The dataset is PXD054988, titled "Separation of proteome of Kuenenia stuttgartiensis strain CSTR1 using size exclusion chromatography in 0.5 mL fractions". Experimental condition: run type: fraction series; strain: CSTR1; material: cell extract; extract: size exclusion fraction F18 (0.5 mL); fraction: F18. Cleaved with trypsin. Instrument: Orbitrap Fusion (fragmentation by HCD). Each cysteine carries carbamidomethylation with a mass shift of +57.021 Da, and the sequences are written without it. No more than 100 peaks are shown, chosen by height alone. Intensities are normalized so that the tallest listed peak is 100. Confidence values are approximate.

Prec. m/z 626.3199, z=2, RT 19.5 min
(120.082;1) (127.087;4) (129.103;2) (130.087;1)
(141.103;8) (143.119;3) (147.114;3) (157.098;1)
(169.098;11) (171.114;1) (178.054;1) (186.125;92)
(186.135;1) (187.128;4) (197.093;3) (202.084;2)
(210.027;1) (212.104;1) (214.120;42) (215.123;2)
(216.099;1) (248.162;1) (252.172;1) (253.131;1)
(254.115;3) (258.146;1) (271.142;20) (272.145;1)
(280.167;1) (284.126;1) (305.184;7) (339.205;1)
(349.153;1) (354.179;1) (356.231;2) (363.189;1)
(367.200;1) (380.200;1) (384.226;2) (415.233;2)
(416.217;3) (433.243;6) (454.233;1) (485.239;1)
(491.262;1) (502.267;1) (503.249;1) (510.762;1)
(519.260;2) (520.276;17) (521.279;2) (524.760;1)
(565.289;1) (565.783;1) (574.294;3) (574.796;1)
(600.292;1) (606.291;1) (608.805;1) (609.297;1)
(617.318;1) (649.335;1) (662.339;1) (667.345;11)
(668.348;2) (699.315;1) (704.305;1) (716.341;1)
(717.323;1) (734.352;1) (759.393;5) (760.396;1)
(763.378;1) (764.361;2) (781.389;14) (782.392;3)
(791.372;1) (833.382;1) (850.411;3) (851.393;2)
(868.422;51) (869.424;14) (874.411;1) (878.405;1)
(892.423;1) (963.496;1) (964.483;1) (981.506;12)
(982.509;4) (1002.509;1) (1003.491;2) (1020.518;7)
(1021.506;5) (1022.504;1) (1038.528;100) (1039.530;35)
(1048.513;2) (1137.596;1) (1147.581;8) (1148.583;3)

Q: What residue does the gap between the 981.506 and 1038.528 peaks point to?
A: Gap 57.022: glycine (G), residue mass 57.021.

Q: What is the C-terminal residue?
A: Lysine [K].

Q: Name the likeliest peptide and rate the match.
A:
1. NVGLSNFSQGTK (99%)

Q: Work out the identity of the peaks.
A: 147.11 y1, 248.16 y2, 305.18 y3, 433.24 y4, 520.28 y5, 667.35 y6, 781.39 y7, 868.42 y8, 981.51 y9, 1038.53 y10, 1137.60 y11, 214.12 b2, 271.14 b3, 384.23 b4, 129.10 y1-H2O, 130.09 y1-NH3, 415.23 y4-H2O, 416.22 y4-NH3, 502.27 y5-H2O, 503.25 y5-NH3, 649.34 y6-H2O, 763.38 y7-H2O, 764.36 y7-NH3, 850.41 y8-H2O, 851.39 y8-NH3, 963.50 y9-H2O, 964.48 y9-NH3, 1020.52 y10-H2O, 1021.51 y10-NH3, 510.76 y10-H2O++, 197.09 b2-NH3, 253.13 b3-H2O, 254.12 b3-NH3, 367.20 b4-NH3, 454.23 b5-NH3, 186.13 a2, 356.23 a4, 617.32 parent-H2O++, 143.12 int. GL-CO, 157.10 int. VG, 171.11 int. GL, 202.08 int. SN, 216.10 int. SQ, 258.15 int. GLS, 349.15 int. SNF, 120.08 imm(F), 187.13 a2 13C, 215.12 b2 13C, 272.15 b3 13C, 521.28 y5 13C, 668.35 y6 13C, 782.39 y7 13C, 869.42 y8 13C, 982.51 y9 13C, 1022.50 y10-NH3 13C, 1039.53 y10 13C

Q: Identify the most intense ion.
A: m/z 1038.528 is identified as y10, representing the last 10 residues (GLSNFSQGTK), charge 1+.